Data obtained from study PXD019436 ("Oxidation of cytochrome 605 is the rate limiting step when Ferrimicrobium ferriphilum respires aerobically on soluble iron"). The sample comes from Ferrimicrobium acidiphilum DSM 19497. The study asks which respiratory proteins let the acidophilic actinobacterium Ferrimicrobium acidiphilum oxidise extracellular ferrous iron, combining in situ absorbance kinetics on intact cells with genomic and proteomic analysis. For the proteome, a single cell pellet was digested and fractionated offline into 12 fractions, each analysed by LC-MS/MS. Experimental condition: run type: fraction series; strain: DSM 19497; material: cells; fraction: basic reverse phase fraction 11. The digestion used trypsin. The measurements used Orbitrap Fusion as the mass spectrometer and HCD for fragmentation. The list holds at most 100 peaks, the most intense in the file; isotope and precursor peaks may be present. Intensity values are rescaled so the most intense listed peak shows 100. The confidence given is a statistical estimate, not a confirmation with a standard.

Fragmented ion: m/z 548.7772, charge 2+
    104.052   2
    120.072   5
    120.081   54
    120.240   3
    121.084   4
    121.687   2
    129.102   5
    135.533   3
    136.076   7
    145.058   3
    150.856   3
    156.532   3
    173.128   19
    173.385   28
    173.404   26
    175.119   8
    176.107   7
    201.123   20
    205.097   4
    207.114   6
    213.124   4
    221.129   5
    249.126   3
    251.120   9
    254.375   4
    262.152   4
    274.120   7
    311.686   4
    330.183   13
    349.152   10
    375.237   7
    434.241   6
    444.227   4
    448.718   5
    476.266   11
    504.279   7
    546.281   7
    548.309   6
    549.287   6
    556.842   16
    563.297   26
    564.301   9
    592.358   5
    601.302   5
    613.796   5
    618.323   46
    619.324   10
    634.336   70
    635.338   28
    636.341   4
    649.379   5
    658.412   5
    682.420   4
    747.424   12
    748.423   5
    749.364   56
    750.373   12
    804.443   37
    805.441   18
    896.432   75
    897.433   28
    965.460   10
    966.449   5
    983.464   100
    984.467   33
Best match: ISFMNELSR
Assignment confidence: 99%
Molecular formula: C47H77N13O15S | Matched intensity: 55% | Organism: Ferrimicrobium acidiphilum | Precursor neutral mass: 1095.540 Da
Annotated peaks: Imm-M 104.052; Imm-F 120.081; Imm-F isotope 121.084; a(2) 173.128; y(1) 175.119; b(2) 201.123; y(2) 262.152; b(3)-H2O 330.183; y(3) 375.237; y(7)++ 448.718; y(4) 504.279; y(5)-NH3 601.302; y(5) 618.323; y(5) isotope 619.324; y(6) 749.364; y(6) isotope 750.373; y(7) 896.432; y(7) isotope 897.433; y(8)-H2O 965.460; y(8)-NH3 966.449; y(8) 983.464; y(8) isotope 984.467